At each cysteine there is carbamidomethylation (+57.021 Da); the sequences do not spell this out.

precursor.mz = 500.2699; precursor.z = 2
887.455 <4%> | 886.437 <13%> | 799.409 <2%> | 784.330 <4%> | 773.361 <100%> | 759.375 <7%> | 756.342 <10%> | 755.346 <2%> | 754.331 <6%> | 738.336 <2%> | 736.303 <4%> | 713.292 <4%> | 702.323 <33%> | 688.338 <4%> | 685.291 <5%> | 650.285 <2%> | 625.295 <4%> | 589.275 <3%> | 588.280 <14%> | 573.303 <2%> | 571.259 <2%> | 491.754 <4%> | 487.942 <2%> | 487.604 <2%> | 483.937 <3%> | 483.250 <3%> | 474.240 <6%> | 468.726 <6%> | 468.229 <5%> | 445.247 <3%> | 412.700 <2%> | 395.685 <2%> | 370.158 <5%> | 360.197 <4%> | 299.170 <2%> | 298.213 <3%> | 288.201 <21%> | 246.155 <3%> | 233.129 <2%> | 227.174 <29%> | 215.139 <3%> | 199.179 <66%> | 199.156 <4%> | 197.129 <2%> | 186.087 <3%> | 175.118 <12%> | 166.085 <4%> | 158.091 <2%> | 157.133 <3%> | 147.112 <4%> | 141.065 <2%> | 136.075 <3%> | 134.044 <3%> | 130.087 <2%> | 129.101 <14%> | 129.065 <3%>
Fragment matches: y1-NH3+ = 158.091, y1+ = 175.118, int AN = 186.087, a2+ = 199.179, b2+ = 227.174, y2+ = 246.155, b3+ = 298.213, int LAN = 299.170, y3+ = 360.197, y4+ = 474.240, prec-NH3++ = 491.754, y5-NH3+ = 571.259, y5+ = 588.280, y6-NH3+ = 685.291, y6+ = 702.323, y7-NH3+ = 756.342, y7+ = 773.361, y8+ = 886.437
Suggested sequence: LLANNNNAR
Reliability: 99%
PTMs: none; Precursor mass error: -0.5 ppm; Share of listed intensity explained: 67%; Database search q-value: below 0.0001; Taxon: Caenorhabditis elegans; Measured neutral mass: 998.525 Da; Order not fixed by the main ion series: none

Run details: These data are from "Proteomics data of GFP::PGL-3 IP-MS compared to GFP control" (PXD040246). Sample from Caenorhabditis elegans. Sample conditions: material: embryos; treatment: heat stress (26 °C); extract: GFP-Trap immunoprecipitation. Enzyme: trypsin. The spectra come from Orbitrap Exploris 480, and fragmentation was by HCD.